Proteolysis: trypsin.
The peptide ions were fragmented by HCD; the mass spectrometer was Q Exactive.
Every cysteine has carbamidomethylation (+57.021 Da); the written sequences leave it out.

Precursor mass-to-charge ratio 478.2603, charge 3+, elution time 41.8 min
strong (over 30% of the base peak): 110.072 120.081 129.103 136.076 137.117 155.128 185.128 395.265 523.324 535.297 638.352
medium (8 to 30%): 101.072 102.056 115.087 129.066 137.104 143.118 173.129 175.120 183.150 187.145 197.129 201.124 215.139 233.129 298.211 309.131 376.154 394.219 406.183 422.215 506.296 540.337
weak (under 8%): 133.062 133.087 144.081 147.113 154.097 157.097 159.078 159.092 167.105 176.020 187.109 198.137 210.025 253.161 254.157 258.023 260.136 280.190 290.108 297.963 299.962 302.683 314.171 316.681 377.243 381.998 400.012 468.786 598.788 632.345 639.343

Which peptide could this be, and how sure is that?
GGGHILPYDQPLR(+10) (0.99)

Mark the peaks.
101.07: imm(Q) | 110.07: imm(H) | 136.08: imm(Y) | 185.13: y1+ | 198.14: y3++ | 298.21: y2+ | 309.13: b4+ | 316.68: b7++ | 376.15: internal-PYD | 394.22: a5+ | 395.27: y3+ | 422.22: b5+ | 506.30: y4-NH3+ | 523.32: y4+ | 535.30: b6+ | 638.35: y5+